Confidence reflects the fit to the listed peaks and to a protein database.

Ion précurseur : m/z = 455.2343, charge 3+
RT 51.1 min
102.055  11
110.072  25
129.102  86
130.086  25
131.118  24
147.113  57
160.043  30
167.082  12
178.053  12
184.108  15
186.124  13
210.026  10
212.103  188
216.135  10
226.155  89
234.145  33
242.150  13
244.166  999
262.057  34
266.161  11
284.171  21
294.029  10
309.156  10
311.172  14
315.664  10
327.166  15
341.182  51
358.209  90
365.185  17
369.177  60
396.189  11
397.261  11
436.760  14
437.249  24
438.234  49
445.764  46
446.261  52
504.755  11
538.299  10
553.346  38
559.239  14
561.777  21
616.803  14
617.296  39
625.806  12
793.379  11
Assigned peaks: 147.11 is y1; 234.15 is y2; 365.19 is y3; 793.38 is y7; 504.76 is y9²⁺; 561.78 is y10²⁺; 625.81 is y11²⁺; 242.15 is b2; 129.10 is y1-H2O; 130.09 is y1-NH3; 216.14 is y2-H2O; 616.80 is y11-H2O²⁺; 617.30 is y11-NH3²⁺; 102.06 is immonium E
Best hit: LQNSKEDALMSK, probable, 90%
Elemental formula: C56H98N16O21S
Error: -0.2 ppm
Bonds covered: 7 of 11
Residues the ladder does not order: S4-K5, E6-L9

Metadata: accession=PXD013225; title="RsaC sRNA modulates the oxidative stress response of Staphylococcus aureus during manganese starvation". organism=Staphylococcus aureus. Sample details: material: cytoplasmic proteins; method: label-free nanoLC-MS/MS. The enzyme used for digestion was trypsin.